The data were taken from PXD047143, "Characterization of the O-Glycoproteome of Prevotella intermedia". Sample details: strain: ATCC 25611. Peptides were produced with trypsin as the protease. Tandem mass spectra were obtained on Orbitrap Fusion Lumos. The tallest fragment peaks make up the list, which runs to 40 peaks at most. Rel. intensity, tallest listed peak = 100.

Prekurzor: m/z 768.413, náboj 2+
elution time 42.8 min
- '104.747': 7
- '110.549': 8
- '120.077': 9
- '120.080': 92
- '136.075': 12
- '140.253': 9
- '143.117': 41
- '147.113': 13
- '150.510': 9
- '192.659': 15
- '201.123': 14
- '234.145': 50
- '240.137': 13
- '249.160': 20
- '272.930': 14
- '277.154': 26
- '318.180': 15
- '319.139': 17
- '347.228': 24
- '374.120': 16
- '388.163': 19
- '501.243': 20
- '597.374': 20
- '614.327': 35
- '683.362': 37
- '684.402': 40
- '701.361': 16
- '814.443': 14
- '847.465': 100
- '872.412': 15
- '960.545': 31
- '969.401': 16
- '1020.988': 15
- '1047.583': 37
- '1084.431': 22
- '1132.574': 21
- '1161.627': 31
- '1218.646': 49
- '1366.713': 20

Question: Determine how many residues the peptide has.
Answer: Number of residues: 14.

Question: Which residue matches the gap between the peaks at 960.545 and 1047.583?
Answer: That is a gap of 87.038, so it matches serine (S) (residue mass 87.032).

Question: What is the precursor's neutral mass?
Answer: 1534.811 Da; that is (m/z − 1.00728) times 2.

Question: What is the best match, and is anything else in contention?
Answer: GLFGNSIYSHILSK 99%

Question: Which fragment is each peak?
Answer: y1 (147.113); y2 (234.145); y3 (347.228); y5 (597.374); y6 (684.402); y7 (847.465); y8 (960.545); y9 (1047.583); y10 (1161.627); y11 (1218.646); y12^2 (683.362); b3 (318.180); a2 (143.117); int. SI (201.123); int. IY-CO (249.160); int. IY (277.154); int. FGN (319.139); int. YSH (388.163); int. IYSH (501.243); immonium F (120.080); immonium Y (136.075)

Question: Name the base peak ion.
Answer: What appears at m/z 847.465 is y7, namely the last 7 residues (YSHILSK), charge 1+.

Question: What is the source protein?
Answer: UPF0597 protein CLI71_04110 (CLI71_04110, A0A2A6EGP1), residues 233 to 246 (not unique: other genes encoding it, 11).

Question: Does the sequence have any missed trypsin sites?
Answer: Zero.

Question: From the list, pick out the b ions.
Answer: b3.